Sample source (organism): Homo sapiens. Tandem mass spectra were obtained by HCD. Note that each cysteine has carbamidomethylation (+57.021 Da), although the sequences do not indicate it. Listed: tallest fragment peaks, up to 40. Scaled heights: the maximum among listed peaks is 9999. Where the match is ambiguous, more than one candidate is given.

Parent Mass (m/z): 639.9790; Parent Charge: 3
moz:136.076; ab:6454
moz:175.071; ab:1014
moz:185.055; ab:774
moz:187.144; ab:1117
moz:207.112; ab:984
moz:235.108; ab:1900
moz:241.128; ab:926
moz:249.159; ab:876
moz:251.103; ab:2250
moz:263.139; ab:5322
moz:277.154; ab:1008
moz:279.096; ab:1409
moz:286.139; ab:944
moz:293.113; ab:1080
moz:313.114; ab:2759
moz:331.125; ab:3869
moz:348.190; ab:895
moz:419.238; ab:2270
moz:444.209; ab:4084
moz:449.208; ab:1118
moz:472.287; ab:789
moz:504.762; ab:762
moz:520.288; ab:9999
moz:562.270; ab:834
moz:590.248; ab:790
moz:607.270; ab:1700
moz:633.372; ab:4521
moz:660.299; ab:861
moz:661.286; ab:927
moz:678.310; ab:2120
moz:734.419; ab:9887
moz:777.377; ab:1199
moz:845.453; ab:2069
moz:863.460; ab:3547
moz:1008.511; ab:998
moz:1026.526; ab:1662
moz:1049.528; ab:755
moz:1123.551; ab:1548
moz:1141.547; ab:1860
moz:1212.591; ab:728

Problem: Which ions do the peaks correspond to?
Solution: 263.139: y2, 419.238: y3, 520.288: y4, 633.372: y5, 734.419: y6, 863.460: y7, 1026.526: y8, 1141.547: y9, 331.125: b3, 444.209: b4, 607.270: b5, 678.310: b6, 777.377: b7, 845.453: y7-18, 1008.511: y8-18, 504.762: y8-18^2, 1123.551: y9-18, 562.270: y9-18^2, 185.055: b2-18, 313.114: b3-18, 590.248: b5-17, 660.299: b6-18, 661.286: b6-17, 175.071: a2, 207.112: int. YA-28, 235.108: int. YA, 249.159: int. LY-28, 251.103: int. DY-28, 277.154: int. LY, 279.096: int. DY, 286.139: int. AVD, 293.113: int. YE, 348.190: int. LYA, 472.287: int. TLTR, 136.076: immonium Y

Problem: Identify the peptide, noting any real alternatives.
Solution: DSQLYAVDYETLTRPF, secure

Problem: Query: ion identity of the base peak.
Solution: m/z 520.288 is identified as y4, representing the last 4 residues (TRPF), charge 1+.

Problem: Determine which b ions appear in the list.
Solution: b3, b4, b5, b6 and b7.

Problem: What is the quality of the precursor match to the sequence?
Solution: Calculated m/z 639.9791 implies an error of -0.2 ppm.